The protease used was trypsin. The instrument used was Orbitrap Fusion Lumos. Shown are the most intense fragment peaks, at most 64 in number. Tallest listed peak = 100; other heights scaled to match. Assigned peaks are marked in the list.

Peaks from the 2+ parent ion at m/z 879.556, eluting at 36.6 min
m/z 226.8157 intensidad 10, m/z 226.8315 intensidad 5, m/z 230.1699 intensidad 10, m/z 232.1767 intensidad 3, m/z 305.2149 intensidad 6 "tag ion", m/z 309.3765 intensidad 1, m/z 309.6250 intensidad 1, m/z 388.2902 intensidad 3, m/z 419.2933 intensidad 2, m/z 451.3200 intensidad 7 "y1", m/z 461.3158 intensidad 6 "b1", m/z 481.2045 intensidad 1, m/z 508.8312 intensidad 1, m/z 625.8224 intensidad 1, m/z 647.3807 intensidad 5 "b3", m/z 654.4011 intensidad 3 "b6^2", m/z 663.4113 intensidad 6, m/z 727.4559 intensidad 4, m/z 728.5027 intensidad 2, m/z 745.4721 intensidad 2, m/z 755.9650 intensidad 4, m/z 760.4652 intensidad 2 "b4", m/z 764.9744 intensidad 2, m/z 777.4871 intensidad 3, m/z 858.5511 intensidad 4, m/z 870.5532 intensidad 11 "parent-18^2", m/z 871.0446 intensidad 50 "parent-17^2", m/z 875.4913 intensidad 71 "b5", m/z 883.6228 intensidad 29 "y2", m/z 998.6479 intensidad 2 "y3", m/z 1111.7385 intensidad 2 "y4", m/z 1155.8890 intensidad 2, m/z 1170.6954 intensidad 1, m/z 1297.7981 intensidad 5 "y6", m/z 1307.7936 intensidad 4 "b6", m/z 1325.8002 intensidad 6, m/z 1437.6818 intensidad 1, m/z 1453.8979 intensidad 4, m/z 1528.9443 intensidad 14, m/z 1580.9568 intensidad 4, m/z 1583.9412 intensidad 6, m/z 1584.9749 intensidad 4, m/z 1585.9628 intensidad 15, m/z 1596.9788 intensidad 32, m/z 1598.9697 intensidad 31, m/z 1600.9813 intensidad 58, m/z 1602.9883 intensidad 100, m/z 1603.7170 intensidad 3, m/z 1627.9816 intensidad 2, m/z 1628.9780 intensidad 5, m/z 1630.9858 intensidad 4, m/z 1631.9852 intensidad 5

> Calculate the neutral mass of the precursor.
With 1.00728 as the proton mass, (m/z − 1.00728) × 2 = 1757.097 Da.

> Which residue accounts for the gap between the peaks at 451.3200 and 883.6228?
The gap amounts to 432.3028; the matching residue is lysine (K) with a TMTpro tag at residue mass 432.3021.

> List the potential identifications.
(tmtpro)-RGEIDK(tmtpro)K(tmtpro) (prob. 0.95)